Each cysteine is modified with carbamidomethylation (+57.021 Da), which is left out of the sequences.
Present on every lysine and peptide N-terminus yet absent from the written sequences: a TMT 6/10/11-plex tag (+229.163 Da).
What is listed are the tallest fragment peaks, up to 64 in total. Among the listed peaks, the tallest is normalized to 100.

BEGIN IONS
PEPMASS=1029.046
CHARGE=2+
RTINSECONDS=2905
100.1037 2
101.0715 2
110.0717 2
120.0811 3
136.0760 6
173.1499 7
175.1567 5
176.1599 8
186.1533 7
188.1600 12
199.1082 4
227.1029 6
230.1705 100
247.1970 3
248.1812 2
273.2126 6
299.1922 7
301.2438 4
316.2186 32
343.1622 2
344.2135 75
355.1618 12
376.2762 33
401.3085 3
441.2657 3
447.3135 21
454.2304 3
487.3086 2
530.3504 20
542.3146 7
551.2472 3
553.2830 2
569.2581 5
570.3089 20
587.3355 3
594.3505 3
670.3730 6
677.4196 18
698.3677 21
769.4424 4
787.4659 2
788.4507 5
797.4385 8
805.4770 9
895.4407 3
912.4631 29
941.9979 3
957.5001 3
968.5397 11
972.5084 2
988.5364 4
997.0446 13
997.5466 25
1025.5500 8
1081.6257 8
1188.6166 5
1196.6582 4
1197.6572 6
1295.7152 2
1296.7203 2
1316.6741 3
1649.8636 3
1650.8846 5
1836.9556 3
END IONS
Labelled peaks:
  101.0715 imm Q
  120.0811 imm F
  136.0760 imm Y
  199.1082 int. PE-CO
  227.1029 int. PE
  230.1705 cleaved tag
  316.2186 a1
  343.1622 int. QVD
  344.2135 b1
  355.1618 int. PEQ
  376.2762 y1
  441.2657 b2
  447.3135 y2
  454.2304 int. PEQV
  530.3504 y3-CH4SO
  542.3146 a3
  553.2830 b3-NH3
  569.2581 int. PEQVD
  570.3089 b3
  594.3505 y3
  670.3730 a4
  677.4196 y4-CH4SO
  698.3677 b4
  769.4424 a5
  797.4385 b5
  805.4770 y5-CH4SO
  895.4407 b6-NH3
  912.4631 b6
  968.5397 y6-CH4SO
  997.0446 precursor-CH4SO^2
  997.5466 a7
  1025.5500 b7
  1081.6257 y7-CH4SO
  1188.6166 b8
  1196.6582 y8-CH4SO
  1197.6572 y8-CH4SO iso1
  1295.7152 y9-CH4SO
  1296.7203 y9-CH4SO iso1
  1316.6741 b9
Sequence: NPEQVDLYQFM[Oxidation]AK
Probability correct: 0.99
Chemical formula: C87[13C]8H147N19[15N]2O27S
Calculated mass: 2056.0705 Da
Share of listed intensity explained: 83%
Bonds covered: 12 of 12
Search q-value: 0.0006
Protein: Methionine--tRNA ligase, cytoplasmic (Mars1, Q68FL6)
Taxon: Mus musculus

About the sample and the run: Species of origin: Mus musculus. Experimental condition: strain: C57BL/6 background; material: tibialis anterior muscle; health: mixed: healthy and Duchenne muscular dystrophy models; multiplexed genotypes: wild type, mdx, mdx52 (3 mice each); fraction: IEF fraction 37. Protease: trypsin. Note that the data were acquired on Q Exactive with HCD fragmentation.